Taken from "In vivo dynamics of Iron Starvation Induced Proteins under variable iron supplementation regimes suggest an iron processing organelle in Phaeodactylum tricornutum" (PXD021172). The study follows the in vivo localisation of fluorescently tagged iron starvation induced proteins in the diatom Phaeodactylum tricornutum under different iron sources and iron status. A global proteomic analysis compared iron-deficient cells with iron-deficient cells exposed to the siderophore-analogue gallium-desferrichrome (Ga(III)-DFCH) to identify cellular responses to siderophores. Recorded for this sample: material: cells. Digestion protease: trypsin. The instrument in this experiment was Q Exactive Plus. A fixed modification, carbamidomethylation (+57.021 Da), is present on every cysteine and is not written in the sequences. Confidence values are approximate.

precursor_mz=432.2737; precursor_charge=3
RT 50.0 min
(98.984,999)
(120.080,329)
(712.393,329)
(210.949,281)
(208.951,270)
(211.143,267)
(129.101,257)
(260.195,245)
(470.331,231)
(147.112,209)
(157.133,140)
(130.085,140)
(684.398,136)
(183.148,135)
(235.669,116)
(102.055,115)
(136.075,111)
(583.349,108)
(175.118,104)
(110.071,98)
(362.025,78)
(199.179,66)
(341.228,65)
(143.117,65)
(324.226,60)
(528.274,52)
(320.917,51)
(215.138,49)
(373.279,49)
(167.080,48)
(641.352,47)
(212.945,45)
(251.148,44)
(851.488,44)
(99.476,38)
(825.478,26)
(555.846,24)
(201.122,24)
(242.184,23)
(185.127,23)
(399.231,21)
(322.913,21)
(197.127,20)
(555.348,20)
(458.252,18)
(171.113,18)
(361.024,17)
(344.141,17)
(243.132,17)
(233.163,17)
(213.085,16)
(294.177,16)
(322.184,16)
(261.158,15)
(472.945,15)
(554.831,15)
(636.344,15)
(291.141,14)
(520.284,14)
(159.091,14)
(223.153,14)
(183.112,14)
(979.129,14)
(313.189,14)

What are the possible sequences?
AIRIEELPLIK (confidence 99%)

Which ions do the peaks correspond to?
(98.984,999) n/a
(120.080,329) n/a
(712.393,329) b6
(210.949,281) n/a
(208.951,270) n/a
(211.143,267) n/a
(129.101,257) y1-18
(260.195,245) y2
(470.331,231) y4
(147.112,209) y1
(157.133,140) a2
(130.085,140) y1-17
(684.398,136) a6
(183.148,135) n/a
(235.669,116) y4^2+
(102.055,115) immonium E
(136.075,111) n/a
(583.349,108) b5
(175.118,104) n/a
(110.071,98) n/a
(362.025,78) n/a
(199.179,66) n/a
(341.228,65) b3
(143.117,65) n/a
(324.226,60) int LPL
(528.274,52) int RIEE
(320.917,51) n/a
(215.138,49) n/a
(373.279,49) y3
(167.080,48) n/a
(641.352,47) n/a
(212.945,45) n/a
(251.148,44) n/a
(851.488,44) n/a
(99.476,38) n/a
(825.478,26) b7
(555.846,24) y9^2+
(201.122,24) n/a
(242.184,23) y2-18
(185.127,23) b2
(399.231,21) int RIE
(322.913,21) n/a
(197.127,20) n/a
(555.348,20) n/a
(458.252,18) n/a
(171.113,18) n/a
(361.024,17) n/a
(344.141,17) n/a
(243.132,17) n/a
(233.163,17) n/a
(213.085,16) n/a
(294.177,16) n/a
(322.184,16) n/a
(261.158,15) n/a
(472.945,15) n/a
(554.831,15) n/a
(636.344,15) n/a
(291.141,14) n/a
(520.284,14) n/a
(159.091,14) n/a
(223.153,14) n/a
(183.112,14) n/a
(979.129,14) n/a
(313.189,14) n/a

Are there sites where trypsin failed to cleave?
1, namely after R3.

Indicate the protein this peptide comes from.
eIF3a PCI domain-containing protein (PTTT1_LOCUS14259, A0A8J9S3E1), residues 494 to 504.